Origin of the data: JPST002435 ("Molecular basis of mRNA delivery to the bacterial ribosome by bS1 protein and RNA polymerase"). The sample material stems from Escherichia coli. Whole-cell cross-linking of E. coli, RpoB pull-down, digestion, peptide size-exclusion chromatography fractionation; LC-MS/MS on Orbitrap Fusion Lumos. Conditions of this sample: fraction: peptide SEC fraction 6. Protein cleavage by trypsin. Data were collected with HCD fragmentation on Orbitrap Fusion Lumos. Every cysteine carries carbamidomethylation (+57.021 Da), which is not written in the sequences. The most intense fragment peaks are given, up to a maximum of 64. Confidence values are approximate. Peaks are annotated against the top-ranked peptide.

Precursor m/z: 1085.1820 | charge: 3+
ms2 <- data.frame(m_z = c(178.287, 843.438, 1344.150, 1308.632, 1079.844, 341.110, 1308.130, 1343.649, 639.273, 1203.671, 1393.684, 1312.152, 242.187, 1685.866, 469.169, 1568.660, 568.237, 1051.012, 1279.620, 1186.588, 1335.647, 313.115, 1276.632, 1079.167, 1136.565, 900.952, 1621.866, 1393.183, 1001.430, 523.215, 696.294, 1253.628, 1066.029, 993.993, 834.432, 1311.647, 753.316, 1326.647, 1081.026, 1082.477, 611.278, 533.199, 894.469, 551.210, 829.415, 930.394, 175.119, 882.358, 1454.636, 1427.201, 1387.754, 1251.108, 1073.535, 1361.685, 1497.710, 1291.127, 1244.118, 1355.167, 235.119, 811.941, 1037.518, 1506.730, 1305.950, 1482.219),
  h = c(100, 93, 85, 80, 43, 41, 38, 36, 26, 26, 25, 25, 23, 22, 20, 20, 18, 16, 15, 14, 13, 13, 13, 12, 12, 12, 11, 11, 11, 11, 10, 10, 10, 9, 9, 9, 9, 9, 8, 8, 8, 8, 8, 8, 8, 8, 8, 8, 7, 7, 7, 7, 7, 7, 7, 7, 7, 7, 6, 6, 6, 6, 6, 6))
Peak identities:
175.119: y1 +R
894.469: y8
1203.671: y11 +PVI
1685.866: y15
843.438: y15++
900.952: y16++ +D
993.993: y17++ +W
1051.012: y18++ +N
1186.588: y21++ +TVA
1251.108: y22++ +E
1279.620: y23++ +G
1308.130: y24++ +G
1343.649: y25++ +A
1393.183: y26++ +V
341.110: b4
469.169: b5 +Q
568.237: b6 +V
639.273: b7 +A
696.294: b8 +G
753.316: b9 +G
882.358: b10 +E
1082.477: b12 +TV
1568.660: b16
1387.754: y13-CH4SO
1621.866: y15-CH4SO
834.432: y15-H2O++
1311.647: y25-CH4SO++
551.210: b6-NH3
313.115: a4
611.278: a7
1079.167: precursor-H2O+++
235.119: int. PH
1308.632: y24++ iso1
1312.152: y25-CH4SO++ iso1
1344.150: y25++ iso1
1393.684: y26++ iso1
Candidate sequences:
1. GD[Dehydrated]GEQVAGGETVANWDPHTM[Oxidation]PVITEVSGFVR, uncertain, 50%
2. GDGE[Dehydrated]QVAGGETVANWDPHTM[Oxidation]PVITEVSGFVR, outside chance, 35%
The doubt is over which residue is modified.